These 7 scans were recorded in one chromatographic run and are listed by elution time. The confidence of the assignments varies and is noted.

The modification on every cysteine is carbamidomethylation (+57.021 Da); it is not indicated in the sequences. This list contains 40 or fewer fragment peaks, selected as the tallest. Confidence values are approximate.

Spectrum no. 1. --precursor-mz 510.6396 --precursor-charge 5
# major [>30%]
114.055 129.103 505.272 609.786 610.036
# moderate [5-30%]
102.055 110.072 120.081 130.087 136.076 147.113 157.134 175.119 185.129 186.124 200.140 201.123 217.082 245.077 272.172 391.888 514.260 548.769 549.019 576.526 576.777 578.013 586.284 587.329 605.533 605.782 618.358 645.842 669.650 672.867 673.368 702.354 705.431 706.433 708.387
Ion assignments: 147.113 -> y1 +K | 587.329 -> y9^2 | 391.888 -> y9^3 | 702.354 -> y11^2 +DD | 514.260 -> y12^3 +H | 586.284 -> y14^3 +SE | 669.650 -> y16^3 +SY | 114.055 -> b1 +(ac)-A | 129.103 -> y1-H2O | 130.087 -> y1-NH3 | 102.055 -> immonium E | 110.072 -> immonium H | 120.081 -> immonium F | 136.076 -> immonium Y
Leading candidate: (ac)-ADEGKSYSEHDDERVNFPQRK
Assignment confidence: very likely
Other contenders: none in contention
Calculated monoisotopic mass: 2548.1579 Da
Precursor error: +1.5 ppm
Matched intensity: 41%
Cleavages seen: 7 of 20

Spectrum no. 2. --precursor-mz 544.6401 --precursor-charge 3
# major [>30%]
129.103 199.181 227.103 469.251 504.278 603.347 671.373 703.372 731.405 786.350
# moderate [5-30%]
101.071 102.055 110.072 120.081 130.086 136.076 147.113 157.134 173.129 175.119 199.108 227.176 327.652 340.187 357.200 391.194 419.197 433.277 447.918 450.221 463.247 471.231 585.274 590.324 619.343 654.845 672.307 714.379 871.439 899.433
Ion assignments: 147.113 -> y1 +K | 433.277 -> y4 +ASK | 619.343 -> y6 +AD | 590.324 -> y11^2 | 654.845 -> y12^2 +E | 703.372 -> y13^2 +P | 469.251 -> y13^3 | 227.176 -> b2 +II | 129.103 -> y1-H2O | 130.086 -> y1-NH3 | 671.373 -> y13-CH4SO^2 | 199.181 -> a2 | 340.187 -> int. IPE | 102.055 -> immonium E
Leading candidate: IIPEITAM(ox)KADASKK
Assignment confidence: very likely
Other contenders: none in contention
Calculated monoisotopic mass: 1630.8964 Da
Precursor error: +1.3 ppm
Matched intensity: 51%
Cleavages seen: 6 of 14
Likely interfering peptide: RANENSNIQVLSER, 3+, precursor 543.95. Ions: 175.119 -> y1 | 391.194 -> y3 | 471.231 -> b4 | 504.278 -> y4 | 585.274 -> b5 | 603.347 -> y5 | 672.307 -> b6 | 731.405 -> y6 | 786.350 -> b7 | 899.433 -> b8

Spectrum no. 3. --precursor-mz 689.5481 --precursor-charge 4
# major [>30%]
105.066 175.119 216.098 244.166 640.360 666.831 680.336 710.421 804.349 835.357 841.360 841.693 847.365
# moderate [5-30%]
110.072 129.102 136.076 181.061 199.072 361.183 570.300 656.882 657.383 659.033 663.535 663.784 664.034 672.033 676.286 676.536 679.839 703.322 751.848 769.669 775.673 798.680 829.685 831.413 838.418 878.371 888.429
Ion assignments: 175.119 -> y1 +R | 361.183 -> y3 +GE | 804.349 -> y19^3 | 847.365 -> y20^3 +E | 216.098 -> b2 +SQ | 703.322 -> y11-H2O^2 | 199.072 -> b2-NH3 | 136.076 -> immonium Y
Leading candidate: SQESGYYDRMDYEDDRLRDGER
Assignment confidence: toss-up
Other contenders: none in contention

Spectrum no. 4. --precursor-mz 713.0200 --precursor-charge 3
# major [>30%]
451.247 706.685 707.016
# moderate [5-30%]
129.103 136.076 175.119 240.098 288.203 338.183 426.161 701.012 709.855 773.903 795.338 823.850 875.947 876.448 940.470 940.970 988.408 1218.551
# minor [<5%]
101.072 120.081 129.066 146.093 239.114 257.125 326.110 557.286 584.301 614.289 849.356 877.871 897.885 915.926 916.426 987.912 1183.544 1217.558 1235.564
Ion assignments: 175.119 -> y1 +R | 288.203 -> y2 +I | 451.247 -> y7^2 | 557.286 -> y9^2 +PD | 709.855 -> y12^2 +GTF | 773.903 -> y13^2 +K | 875.947 -> y15^2 +GF | 584.301 -> y15^3 | 940.470 -> y16^2 +E | 257.125 -> b2 +QQ | 1235.564 -> b11 | 239.114 -> b2-H2O | 240.098 -> b2-NH3 | 426.161 -> b4-NH3 | 1217.558 -> b11-H2O | 1218.551 -> b11-NH3 | 915.926 -> b16-H2O^2 | 916.426 -> b16-NH3^2 | 101.072 -> a1 | 706.685 -> prec-H2O^3 | 707.016 -> prec-NH3^3 | 120.081 -> immonium F | 876.448 -> y15^2 iso1 | 940.970 -> y16^2 iso1
Leading candidate: QQEGFKGTFPDAREQEIR selected as M+1
Assignment confidence: very likely
Other contenders: none in contention
Calculated monoisotopic mass: 2135.0396 Da
Matched intensity: 79%
Cleavages seen: 8 of 17

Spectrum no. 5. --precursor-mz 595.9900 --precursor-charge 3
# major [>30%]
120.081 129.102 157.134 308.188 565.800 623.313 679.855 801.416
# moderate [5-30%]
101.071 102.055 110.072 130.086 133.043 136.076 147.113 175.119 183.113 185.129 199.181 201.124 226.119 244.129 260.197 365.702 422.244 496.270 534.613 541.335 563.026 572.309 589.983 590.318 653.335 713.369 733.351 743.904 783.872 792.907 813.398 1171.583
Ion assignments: 175.119 -> y1 +R | 308.188 -> y5^2 | 365.702 -> y6^2 +N(deam) | 422.244 -> y7^2 +I | 565.800 -> y10^2 +GTE | 623.313 -> y11^2 +D | 679.855 -> y12^2 +L | 743.904 -> y13^2 +K | 496.270 -> y13^3 | 801.416 -> y14^2 +D | 534.613 -> y14^3 | 572.309 -> y15^3 +L | 185.129 -> b2 +AL | 541.335 -> b5 +DKL | 1171.583 -> b11 | 792.907 -> y14-NH3^2 | 157.134 -> a2 | 589.983 -> prec-H2O^3 | 590.318 -> prec-NH3^3 | 244.129 -> int. DK | 102.055 -> immonium E
Leading candidate: ALDKLDGTEIN(deam)GRNIR
Assignment confidence: near certain
Other contenders: none in contention
Calculated monoisotopic mass: 1784.9381 Da
Precursor error: +5.6 ppm
Matched intensity: 60%
Cleavages seen: 10 of 15

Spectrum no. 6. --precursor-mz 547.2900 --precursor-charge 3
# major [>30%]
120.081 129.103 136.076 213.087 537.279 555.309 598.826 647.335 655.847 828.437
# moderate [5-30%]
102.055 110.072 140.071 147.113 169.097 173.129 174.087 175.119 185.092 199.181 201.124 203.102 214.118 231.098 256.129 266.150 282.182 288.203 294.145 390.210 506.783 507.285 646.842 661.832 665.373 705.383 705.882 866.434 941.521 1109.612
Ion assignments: 175.119 -> y1 +R | 390.210 -> y3 +QS | 537.279 -> y4 +F | 665.373 -> y5 +K | 828.437 -> y6 +Y | 941.521 -> y7 +I | 506.783 -> y8^2 +A | 1109.612 -> y9 +P | 555.309 -> y9^2 | 598.826 -> y10^2 +S | 655.847 -> y11^2 +N | 705.383 -> y12^2 +V | 231.098 -> b2 +ET | 646.842 -> y11-H2O^2 | 647.335 -> y11-NH3^2 | 213.087 -> b2-H2O | 102.055 -> a1 | 203.102 -> a2 | 169.097 -> int. PA | 173.129 -> int. TV-CO | 185.092 -> int. SP | 201.124 -> int. TV | 214.118 -> int. VN | 256.129 -> int. SPA | 282.182 -> int. PAI | 120.081 -> immonium F | 136.076 -> immonium Y | 507.285 -> y8^2 iso1 | 705.882 -> y12^2 iso1
Leading candidate: ETVNSPAIYKFQSR
Assignment confidence: very likely
Other contenders: none in contention
Calculated monoisotopic mass: 1638.8366 Da
Precursor error: +7.1 ppm
Matched intensity: 78%
Cleavages seen: 11 of 13

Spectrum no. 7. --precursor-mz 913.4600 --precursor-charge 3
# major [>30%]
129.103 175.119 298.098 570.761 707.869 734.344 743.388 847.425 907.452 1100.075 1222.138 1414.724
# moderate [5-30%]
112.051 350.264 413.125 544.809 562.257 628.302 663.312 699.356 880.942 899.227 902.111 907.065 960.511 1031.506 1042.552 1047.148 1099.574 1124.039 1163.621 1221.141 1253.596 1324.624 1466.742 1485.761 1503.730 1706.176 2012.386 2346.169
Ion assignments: 175.119 -> y1 +R | 562.257 -> y5 | 663.312 -> y6 +T | 734.344 -> y7 +A | 847.425 -> y8 +L | 960.511 -> y9 +L | 544.809 -> y10^2 +K | 1414.724 -> y13 +PND | 707.869 -> y13^2 | 1485.761 -> y14 +A | 743.388 -> y14^2 | 1099.574 -> y21^2 | 1163.621 -> y22^2 +K | 1221.141 -> y23^2 +D | 298.098 -> b2 +CH | 413.125 -> b3 +D | 570.761 -> b10^2 | 1253.596 -> b11 +I | 1324.624 -> b12 +A | 699.356 -> y13-NH3^2 | 907.452 -> prec-H2O^3
Leading candidate: CHDKDINSVAIAPNDKLLATGSQDR
Assignment confidence: near certain
Other contenders: none in contention
Calculated monoisotopic mass: 2737.3453 Da
Precursor error: +4.7 ppm
Matched intensity: 68%
Cleavages seen: 13 of 24

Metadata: Sampled organism(s): Homo sapiens. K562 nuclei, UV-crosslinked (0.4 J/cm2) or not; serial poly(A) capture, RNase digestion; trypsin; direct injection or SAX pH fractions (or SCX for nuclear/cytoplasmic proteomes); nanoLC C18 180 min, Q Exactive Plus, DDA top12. Experimental condition: strain: K562; material: nuclear fraction; extract: total protein; method: nanoLC-MS/MS Q Exactive Plus, data-dependent. The peptides come from proteins digested with trypsin. The peptide ions were fragmented by HCD.